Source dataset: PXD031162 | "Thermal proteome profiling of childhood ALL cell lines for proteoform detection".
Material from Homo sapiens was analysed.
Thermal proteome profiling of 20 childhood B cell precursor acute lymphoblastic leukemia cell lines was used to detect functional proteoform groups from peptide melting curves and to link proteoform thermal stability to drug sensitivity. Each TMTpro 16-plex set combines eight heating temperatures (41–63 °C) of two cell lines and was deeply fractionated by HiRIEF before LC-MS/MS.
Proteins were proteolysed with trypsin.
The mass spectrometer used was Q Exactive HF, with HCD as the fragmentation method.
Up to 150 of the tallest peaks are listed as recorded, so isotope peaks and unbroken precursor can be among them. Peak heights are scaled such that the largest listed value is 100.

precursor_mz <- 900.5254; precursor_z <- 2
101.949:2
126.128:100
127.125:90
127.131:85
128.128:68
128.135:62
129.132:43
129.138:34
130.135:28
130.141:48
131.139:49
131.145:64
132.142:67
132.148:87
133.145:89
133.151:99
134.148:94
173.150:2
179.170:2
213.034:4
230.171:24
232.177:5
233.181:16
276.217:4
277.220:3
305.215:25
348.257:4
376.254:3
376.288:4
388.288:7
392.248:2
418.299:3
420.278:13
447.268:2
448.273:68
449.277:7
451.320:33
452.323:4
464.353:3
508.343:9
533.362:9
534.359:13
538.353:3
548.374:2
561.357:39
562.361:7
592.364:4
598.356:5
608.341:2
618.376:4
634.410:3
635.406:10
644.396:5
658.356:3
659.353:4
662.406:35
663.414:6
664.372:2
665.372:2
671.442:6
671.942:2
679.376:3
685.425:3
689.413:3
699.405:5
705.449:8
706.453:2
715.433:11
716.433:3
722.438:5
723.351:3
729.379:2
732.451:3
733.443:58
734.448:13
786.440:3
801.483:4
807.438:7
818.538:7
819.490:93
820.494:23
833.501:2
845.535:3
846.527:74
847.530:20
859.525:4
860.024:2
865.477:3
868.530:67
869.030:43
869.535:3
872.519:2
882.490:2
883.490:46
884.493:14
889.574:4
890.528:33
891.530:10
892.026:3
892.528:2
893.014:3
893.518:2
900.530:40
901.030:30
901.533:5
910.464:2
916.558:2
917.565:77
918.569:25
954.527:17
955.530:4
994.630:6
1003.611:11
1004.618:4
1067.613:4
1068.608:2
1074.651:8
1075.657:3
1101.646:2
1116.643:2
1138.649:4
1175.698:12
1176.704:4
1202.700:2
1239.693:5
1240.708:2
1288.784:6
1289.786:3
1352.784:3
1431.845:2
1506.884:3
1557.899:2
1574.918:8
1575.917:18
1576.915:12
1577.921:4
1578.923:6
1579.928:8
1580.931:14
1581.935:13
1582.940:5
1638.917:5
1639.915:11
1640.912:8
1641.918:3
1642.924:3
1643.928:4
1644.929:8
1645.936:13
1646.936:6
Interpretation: [TMTpro]-E[Methyl]ITALAPSTM[Oxidation]K[TMTpro] - 90%
Molecular formula: C67[13C]14H140N14[15N]4O24S | Mass error: +0.2 ppm | Explained intensity: 86% | Residues the ladder does not order: none
Matched peaks: y1 at 451.320, y2 at 598.356, y3 at 699.405, y4 at 786.440, y5 at 883.490, y6 at 954.527, y7 at 1067.613, y8 at 1138.649, y9 at 1239.693, y10 at 1352.784, b1 at 448.273, b2 at 561.357, b3 at 662.406, b4 at 733.443, b5 at 846.527, b6 at 917.565, b8 at 1101.646, b9 at 1202.700, y2-CH4SO at 534.359, y3-CH4SO at 635.406, y4-CH4SO at 722.438, y5-CH4SO at 819.490, y5-H2O at 865.477, y6-CH4SO at 890.528, y7-CH4SO at 1003.611, y8-CH4SO at 1074.651, y9-CH4SO at 1175.698, y10-CH4SO at 1288.784, b3-H2O at 644.396, b4-H2O at 715.433, a1 at 420.278, a2 at 533.362, a3 at 634.410, a4 at 705.449, a5 at 818.538, a6 at 889.574, precursor-CH4SO++ at 868.530, precursor++ at 900.530, whole tag at 305.215, tag reporter at 126.128, tag reporter at 127.125, tag reporter at 127.131, tag reporter at 128.128, tag reporter at 128.135, tag reporter at 129.132, tag reporter at 129.138, tag reporter at 130.135, tag reporter at 130.141, tag reporter at 131.139, tag reporter at 131.145, tag reporter at 132.142, tag reporter at 132.148, tag reporter at 133.145, tag reporter at 133.151, tag reporter at 134.148, b1 M+1 at 449.277, y1 M+1 at 452.323, b2 M+1 at 562.361, b3 M+1 at 663.414, a4 M+1 at 706.453, b4-H2O M+1 at 716.433, b4 M+1 at 734.448, y5-CH4SO M+1 at 820.494, b5 M+1 at 847.530, precursor-CH4SO++ M+1 at 869.030, precursor-CH4SO++ M+2 at 869.535, y5 M+1 at 884.493, y6-CH4SO M+1 at 891.530, y6-CH4SO M+2 at 892.528, precursor++ M+1 at 901.030, precursor++ M+2 at 901.533, b6 M+1 at 918.569, y6 M+1 at 955.530, y7-CH4SO M+1 at 1004.618, y7 M+1 at 1068.608, y8-CH4SO M+1 at 1075.657, y9-CH4SO M+1 at 1176.704, y10-CH4SO M+1 at 1289.786